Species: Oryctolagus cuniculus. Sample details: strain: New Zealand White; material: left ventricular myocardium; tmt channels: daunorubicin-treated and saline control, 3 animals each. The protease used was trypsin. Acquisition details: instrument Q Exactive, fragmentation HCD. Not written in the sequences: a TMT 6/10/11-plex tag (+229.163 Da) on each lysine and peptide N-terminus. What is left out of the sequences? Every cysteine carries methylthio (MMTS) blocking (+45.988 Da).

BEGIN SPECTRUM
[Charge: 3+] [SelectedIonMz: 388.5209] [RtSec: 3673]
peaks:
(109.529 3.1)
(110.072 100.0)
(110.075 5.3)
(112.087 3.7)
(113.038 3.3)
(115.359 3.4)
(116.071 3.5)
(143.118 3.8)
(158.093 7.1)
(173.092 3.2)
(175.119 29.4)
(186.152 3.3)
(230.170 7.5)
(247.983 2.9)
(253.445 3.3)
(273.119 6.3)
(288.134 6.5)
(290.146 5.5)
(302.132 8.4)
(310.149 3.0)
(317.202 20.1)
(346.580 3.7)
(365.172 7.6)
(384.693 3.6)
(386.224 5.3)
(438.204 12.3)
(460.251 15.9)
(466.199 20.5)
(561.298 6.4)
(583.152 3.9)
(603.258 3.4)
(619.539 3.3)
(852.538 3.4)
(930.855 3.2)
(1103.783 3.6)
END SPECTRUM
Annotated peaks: imm(H) at 110.072, imm(R-17) at 112.087, y1-17 at 158.093, TA internal at 173.092, y1 at 175.119, cleaved tag at 230.170, y2-17 at 273.119, y2 at 290.146, b3(2+) at 302.132, HTA internal at 310.149, b1 at 317.202, a2 at 438.204, y4 at 460.251, b2 at 466.199, y5 at 561.298, b3 at 603.258
Ranked matches:
- SCHTAVDR (98%)
Formula: C43[13C]4H79N14[15N]O15S2; Precursor error: -1.5 ppm; Intensity explained: 77%; Bonds covered: 6 of 7; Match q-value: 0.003; Measured neutral mass: 1162.541 Da; Order not shown by the fragments: A5-V6